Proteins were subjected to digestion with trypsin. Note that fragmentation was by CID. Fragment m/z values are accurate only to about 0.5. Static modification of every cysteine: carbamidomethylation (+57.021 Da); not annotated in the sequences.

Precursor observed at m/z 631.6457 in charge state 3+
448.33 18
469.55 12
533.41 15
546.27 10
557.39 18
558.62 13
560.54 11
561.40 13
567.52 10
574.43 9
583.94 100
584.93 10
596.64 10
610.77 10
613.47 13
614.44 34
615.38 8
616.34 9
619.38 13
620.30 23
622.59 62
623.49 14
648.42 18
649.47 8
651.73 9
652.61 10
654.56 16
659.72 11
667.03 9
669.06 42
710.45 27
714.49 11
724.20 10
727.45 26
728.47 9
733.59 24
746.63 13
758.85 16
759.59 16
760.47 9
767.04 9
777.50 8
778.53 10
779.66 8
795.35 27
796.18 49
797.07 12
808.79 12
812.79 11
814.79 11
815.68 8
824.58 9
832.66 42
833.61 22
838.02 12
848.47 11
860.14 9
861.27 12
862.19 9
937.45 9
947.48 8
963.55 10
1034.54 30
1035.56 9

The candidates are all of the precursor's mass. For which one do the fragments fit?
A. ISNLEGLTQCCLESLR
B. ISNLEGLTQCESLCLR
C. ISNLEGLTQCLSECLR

The answer is B.

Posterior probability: 99%
Peak assignments:
448.33	y3
533.41	y8²⁺
557.39	b5
561.40	y4
583.94	y9²⁺
614.44	b6
615.38	b6 13C
648.42	y5
649.47	y5 13C
667.03	b12²⁺
669.06	y11²⁺
710.45	b7-NH3
727.45	b7
728.47	b7 13C
733.59	y12²⁺
777.50	y6
860.14	b15²⁺
937.45	y7